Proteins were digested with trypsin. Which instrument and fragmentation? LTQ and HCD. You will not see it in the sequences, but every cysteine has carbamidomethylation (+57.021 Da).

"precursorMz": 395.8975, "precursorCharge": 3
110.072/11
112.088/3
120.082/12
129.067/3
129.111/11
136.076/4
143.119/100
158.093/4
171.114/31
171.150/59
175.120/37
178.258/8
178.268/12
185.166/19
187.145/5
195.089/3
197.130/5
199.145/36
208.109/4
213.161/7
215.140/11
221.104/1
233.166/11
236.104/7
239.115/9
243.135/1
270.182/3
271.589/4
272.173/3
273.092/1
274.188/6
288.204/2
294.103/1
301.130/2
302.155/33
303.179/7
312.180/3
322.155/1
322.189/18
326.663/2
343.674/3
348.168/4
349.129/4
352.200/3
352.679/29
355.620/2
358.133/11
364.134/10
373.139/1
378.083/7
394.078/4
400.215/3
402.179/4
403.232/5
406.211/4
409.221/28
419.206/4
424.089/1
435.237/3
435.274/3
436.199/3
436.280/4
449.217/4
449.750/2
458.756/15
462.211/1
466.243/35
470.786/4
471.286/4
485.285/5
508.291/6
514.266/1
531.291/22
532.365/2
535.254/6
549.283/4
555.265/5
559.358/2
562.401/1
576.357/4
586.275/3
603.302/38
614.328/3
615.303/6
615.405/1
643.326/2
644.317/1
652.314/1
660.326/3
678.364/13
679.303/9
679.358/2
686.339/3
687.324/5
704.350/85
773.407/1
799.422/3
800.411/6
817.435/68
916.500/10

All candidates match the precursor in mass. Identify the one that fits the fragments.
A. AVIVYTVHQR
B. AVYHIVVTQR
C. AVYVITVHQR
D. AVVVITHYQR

The answer is D. b and y ions matched to peaks: 4 for A, 4 for B, 4 for C and 14 for D.

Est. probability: 99%
Fragment ions: immonium H = 110.072; immonium R-NH3 = 112.088; immonium Y = 136.076; a2 = 143.119; y1-NH3 = 158.093; b2 = 171.114; internal-VV-CO = 171.150; y1 = 175.120; internal-VI-CO = 185.166; internal-IT-CO = 187.145; internal-IT-H2O = 197.130; internal-VV = 199.145; internal-VI = 213.161; internal-IT = 215.140; internal-TH-H2O = 221.104; internal-TH = 239.115; b3 = 270.182; internal-HY = 301.130; y4(2+) = 302.155; y2 = 303.179; y5-H2O(2+) = 343.674; internal-ITH = 352.200; y5(2+) = 352.679; y6-H2O(2+) = 400.215; internal-THY = 402.179; y6(2+) = 409.221; y3-NH3 = 449.217; y7-H2O(2+) = 449.750; y7(2+) = 458.756; y3 = 466.243; y8(2+) = 508.291; y4-NH3 = 586.275; y4 = 603.302; y5-H2O = 686.339; y5-NH3 = 687.324; y5 = 704.350; y6-H2O = 799.422; y6-NH3 = 800.411; y6 = 817.435; y7 = 916.500